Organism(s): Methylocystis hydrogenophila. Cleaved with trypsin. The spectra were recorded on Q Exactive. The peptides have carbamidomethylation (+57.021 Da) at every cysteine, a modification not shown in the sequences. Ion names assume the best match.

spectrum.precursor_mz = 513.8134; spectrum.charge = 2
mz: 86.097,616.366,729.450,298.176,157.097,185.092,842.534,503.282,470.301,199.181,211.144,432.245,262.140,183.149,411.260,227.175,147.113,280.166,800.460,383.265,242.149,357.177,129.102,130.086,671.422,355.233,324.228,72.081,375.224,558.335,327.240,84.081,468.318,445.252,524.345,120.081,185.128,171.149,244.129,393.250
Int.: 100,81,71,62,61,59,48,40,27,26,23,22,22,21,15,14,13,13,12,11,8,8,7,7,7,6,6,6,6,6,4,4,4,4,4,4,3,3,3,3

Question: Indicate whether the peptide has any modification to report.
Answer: No, nothing to report.

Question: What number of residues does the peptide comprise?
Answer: Peptide length = 10 residues.

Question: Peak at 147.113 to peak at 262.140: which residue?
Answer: The match is aspartate (D): gap 115.027, residue mass 115.027.

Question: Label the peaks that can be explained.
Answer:
| m/z | ion |
|---|---|
| 147.113 | y1 |
| 262.140 | y2 |
| 375.224 | y3 |
| 432.245 | y4 |
| 503.282 | y5 |
| 616.366 | y6 |
| 729.450 | y7 |
| 842.534 | y8 |
| 470.301 | y9^2 |
| 185.092 | b2 |
| 298.176 | b3 |
| 411.260 | b4 |
| 524.345 | b5 |
| 129.102 | y1-H2O |
| 130.086 | y1-NH3 |
| 244.129 | y2-H2O |
| 280.166 | b3-H2O |
| 393.250 | b4-H2O |
| 157.097 | a2 |
| 383.265 | a4 |
| 183.149 | internal PL-CO |
| 185.128 | internal LA |
| 211.144 | internal PL |
| 242.149 | internal LAG |
| 324.228 | internal PLI |
| 355.233 | internal ILAG |
| 357.177 | internal AGLD |
| 84.081 | immonium K-NH3 |
| 86.097 | immonium L/I |

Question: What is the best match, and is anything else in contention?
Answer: SPLILAGLDK (prob. 99%)
Probable second peptide in the scan: ILELLAQAR/2 at m/z 513.82, with b2 227.175, y4 445.252, y5 558.335, y6 671.422, y7 800.460